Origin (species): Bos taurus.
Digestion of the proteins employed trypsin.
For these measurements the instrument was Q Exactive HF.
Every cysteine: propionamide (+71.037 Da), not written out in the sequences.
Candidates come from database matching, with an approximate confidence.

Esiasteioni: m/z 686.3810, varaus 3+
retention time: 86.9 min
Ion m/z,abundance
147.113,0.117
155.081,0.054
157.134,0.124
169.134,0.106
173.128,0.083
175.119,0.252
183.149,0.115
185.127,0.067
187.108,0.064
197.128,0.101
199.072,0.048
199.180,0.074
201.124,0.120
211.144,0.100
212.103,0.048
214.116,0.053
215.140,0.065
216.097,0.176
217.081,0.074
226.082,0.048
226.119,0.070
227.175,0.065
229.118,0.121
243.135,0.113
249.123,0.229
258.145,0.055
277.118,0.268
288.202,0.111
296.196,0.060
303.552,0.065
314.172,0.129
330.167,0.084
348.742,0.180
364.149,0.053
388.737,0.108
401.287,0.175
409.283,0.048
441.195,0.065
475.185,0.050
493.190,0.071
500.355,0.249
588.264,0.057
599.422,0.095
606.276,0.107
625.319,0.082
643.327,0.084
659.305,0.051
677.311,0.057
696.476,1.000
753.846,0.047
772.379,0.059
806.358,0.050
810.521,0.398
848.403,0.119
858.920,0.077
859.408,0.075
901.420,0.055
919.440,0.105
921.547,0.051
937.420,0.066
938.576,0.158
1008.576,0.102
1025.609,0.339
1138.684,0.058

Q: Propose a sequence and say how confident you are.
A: FESEILEAISQNPVVIIR, very strong, 99%

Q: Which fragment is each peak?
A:
mz,ion
696.476,y6
810.521,y7
1025.609,y9
277.118,b2
175.119,y1
500.355,y4
249.123,a2
348.742,y6^2
216.097,internal SQ
401.287,y3
938.576,y8
314.172,internal LEA
157.134,internal AI-CO
201.124,internal IS
848.403,b7
243.135,internal EI
288.202,y2
606.276,b5
169.134,internal PV-CO
919.440,b8
1008.576,y9-NH3
197.128,internal PV
599.422,y5
330.167,internal SEI
173.128,internal IS-CO
217.081,internal ES
199.180,internal IL-CO
493.190,b4
185.127,internal AI
215.140,internal EI-CO
227.175,internal IL
296.196,internal PVV
1138.684,y10
588.264,b5-H2O
364.149,b3
921.547,y8-NH3
475.185,b4-H2O
409.283,internal PVVI
199.072,internal ES-H2O
212.103,internal NP